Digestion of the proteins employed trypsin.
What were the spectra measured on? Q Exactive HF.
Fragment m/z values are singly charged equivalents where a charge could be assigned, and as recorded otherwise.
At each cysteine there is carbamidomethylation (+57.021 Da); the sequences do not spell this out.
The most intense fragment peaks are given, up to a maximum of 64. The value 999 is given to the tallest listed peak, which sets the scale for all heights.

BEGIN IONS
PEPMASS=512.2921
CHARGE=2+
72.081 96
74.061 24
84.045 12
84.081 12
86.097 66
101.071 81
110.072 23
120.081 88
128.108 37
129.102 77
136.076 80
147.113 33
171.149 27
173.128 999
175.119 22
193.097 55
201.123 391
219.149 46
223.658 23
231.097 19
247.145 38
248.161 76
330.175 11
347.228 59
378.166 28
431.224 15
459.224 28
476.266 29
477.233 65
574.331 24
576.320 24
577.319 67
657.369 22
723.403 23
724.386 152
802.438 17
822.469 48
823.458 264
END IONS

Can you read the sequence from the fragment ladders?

The precursor's neutral mass is 1022.570 Da, given m/z 512.2921 and charge 2+.

Start at 19.018 (water plus a proton) and follow the y series from the C-terminus:
y1 147.113: +128.095 = K
y2 248.161: +101.048 = T
y3 347.228: +99.067 = V
y4 476.266: +129.038 = perhaps E
y5 577.319: +101.053 = T
y6 724.386: +147.067 = F
y7 823.458: +99.072 = V
How far from the last y ion to MH+? 200.12 = a gap consistent with L/I + S, or T + V

That gives <200.12>VFT<129.038>VTK; these steps do not settle the rest.

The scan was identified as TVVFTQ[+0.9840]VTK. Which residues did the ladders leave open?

TV weighs 200.116, for the gap of 200.12.
Q[+0.9840] weighs 129.043, for the gap of 129.038.
Total: 1022.565 Da calculated, 1022.570 Da from the precursor.

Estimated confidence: near certain, 99%
Fragment assignments: imm V = 72.081, a1 = 74.061, imm K-NH3 = 84.081, imm F = 120.081, y1-H2O = 129.102, y1 = 147.113, a2 = 173.128, b2 = 201.123, internal VF-CO = 219.149, internal TQ[+0.9840] = 231.097, internal VF = 247.145, y2 = 248.161, y3 = 347.228, internal FTQ[+0.9840] = 378.166, y4 = 476.266, internal VFTQ[+0.9840] = 477.233, y5 = 577.319, y6 = 724.386, y7 = 823.458